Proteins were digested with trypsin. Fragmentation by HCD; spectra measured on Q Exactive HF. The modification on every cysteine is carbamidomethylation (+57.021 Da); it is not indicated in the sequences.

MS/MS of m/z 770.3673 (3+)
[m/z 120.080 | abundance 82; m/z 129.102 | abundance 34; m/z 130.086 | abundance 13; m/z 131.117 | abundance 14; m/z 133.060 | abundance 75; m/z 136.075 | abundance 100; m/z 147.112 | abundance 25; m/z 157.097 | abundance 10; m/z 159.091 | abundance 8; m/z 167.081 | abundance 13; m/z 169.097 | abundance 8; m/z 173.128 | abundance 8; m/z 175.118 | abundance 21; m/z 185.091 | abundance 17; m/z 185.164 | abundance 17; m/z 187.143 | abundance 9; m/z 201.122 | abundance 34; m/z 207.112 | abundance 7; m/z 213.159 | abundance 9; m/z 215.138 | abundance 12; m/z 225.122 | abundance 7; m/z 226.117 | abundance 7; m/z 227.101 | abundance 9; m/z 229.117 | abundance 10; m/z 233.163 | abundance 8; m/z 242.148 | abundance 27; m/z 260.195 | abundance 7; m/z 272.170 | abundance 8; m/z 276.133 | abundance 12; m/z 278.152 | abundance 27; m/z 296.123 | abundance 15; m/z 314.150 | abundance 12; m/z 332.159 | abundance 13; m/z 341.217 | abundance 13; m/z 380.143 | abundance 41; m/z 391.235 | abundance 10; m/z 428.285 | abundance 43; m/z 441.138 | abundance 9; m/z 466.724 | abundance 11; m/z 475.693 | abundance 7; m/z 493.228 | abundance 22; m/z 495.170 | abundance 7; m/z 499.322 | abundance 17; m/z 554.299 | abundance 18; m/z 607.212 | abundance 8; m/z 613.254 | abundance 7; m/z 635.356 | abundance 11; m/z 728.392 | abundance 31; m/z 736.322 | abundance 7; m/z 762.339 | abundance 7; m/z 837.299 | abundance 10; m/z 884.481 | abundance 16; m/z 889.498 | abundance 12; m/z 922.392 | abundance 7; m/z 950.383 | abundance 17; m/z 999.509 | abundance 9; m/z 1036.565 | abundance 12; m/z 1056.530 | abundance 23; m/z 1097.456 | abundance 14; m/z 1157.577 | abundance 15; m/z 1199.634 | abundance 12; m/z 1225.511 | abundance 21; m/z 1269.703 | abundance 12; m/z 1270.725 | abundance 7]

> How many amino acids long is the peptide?
22 amino acid residues.

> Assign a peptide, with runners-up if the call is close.
#1 LQSYDEITAMTGDGVNDAPALK: confident

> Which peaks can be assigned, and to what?
y1-18 (129.102), y1-17 (130.086), imm Y (136.075), y1 (147.112), b2-17 (225.122), b2 (242.148), y2 (260.195), y4 (428.285), internal-SYDE (495.170), y5 (499.322), y7 (728.392), y9 (884.481), y10 (999.509), y11 (1056.530), y12 (1157.577)